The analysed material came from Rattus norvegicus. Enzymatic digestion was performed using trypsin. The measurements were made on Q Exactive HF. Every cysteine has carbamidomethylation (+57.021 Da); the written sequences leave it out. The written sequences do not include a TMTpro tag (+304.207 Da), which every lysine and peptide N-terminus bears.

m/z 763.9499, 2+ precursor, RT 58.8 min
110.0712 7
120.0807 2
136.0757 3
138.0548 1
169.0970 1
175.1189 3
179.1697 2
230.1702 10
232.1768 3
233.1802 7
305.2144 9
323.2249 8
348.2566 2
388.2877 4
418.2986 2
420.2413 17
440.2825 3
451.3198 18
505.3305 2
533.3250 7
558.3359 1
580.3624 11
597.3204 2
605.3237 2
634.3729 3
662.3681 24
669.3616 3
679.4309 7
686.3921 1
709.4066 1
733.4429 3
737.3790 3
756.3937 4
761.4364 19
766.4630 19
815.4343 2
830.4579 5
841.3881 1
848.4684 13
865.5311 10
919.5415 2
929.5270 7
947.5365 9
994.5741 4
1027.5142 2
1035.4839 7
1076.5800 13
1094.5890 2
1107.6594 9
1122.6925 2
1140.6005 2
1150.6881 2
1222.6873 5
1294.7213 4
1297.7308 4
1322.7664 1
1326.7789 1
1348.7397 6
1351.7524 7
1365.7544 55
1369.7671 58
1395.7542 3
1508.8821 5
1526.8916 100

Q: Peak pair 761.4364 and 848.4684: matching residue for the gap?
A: The residue matching the gap of 87.0320 is serine (S), residue mass 87.0320.

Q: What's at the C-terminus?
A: Lysine, i.e. K.

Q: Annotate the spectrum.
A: intact tag at 305.2144, b1 at 420.2413, y1 at 451.3198, a2 at 505.3305, b2 at 533.3250, y2 at 580.3624, a3 at 634.3729, b3 at 662.3681, y3 at 679.4309, a4 at 733.4429, b4 at 761.4364, y4 at 766.4630, b5-H2O at 830.4579, b5 at 848.4684, y5 at 865.5311, a6 at 919.5415, b6-H2O at 929.5270, b6 at 947.5365, y6 at 994.5741, b7 at 1076.5800, y7 at 1107.6594, prec at 1526.8916

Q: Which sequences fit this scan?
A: DLEVSVEK
ID confidence: 99%